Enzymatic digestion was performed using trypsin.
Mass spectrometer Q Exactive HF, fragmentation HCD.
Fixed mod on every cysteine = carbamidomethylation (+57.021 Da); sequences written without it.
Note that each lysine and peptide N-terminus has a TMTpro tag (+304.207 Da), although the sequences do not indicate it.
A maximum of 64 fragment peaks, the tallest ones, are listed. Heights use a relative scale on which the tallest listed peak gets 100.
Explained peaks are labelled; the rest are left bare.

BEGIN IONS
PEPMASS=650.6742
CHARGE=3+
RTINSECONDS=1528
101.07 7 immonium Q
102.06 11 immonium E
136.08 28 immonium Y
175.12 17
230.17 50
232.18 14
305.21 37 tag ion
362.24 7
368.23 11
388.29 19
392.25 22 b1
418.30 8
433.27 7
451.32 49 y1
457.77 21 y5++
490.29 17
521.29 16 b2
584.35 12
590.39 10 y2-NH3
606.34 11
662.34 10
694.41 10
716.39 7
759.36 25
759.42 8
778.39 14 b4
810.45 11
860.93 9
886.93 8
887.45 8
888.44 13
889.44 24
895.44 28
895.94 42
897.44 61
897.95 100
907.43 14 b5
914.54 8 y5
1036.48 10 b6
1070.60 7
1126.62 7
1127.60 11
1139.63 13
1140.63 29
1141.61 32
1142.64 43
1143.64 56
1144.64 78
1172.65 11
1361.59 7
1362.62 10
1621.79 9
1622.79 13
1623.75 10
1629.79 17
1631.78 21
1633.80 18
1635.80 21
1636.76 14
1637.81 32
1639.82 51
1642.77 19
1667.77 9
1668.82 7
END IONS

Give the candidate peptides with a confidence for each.
  SEEQEEGSYRK (99%)

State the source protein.
Uncharacterized protein At5g39570 (At5g39570, Q9FKA5), residues 260 to 270.